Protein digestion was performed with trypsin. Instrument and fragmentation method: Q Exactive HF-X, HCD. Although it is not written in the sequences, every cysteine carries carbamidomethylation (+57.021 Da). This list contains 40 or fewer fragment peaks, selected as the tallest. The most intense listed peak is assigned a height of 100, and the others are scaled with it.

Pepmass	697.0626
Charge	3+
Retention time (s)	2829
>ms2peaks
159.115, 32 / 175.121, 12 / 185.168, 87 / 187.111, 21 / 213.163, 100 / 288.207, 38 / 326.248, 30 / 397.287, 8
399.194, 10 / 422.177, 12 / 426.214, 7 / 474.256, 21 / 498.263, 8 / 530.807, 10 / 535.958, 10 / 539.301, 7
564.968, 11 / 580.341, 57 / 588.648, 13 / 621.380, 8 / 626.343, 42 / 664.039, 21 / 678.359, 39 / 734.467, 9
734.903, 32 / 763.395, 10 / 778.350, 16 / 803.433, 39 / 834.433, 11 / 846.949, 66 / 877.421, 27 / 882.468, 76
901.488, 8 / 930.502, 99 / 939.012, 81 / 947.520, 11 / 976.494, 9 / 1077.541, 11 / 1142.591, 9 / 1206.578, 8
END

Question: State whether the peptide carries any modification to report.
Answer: Yes, the following: deamidation on N11.

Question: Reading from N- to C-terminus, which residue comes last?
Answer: Residue: arginine (R).

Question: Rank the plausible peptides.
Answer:
#1 VLLASHLGRPN(+0.98)GEVVEELR, 98%

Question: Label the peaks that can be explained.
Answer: 175.121 is y1, 288.207 is y2, 930.502 is y8, 1142.591 is y10, 678.359 is y12^2, 734.903 is y13^2, 803.433 is y14^2, 846.949 is y15^2, 882.468 is y16^2, 588.648 is y16^3, 939.012 is y17^2, 626.343 is y17^3, 664.039 is y18^3, 213.163 is b2, 326.248 is b3, 397.287 is b4, 621.380 is b6, 734.467 is b7, 580.341 is b11^2, 901.488 is b17^2, 185.168 is a2, 426.214 is int(GRPN(+0.98))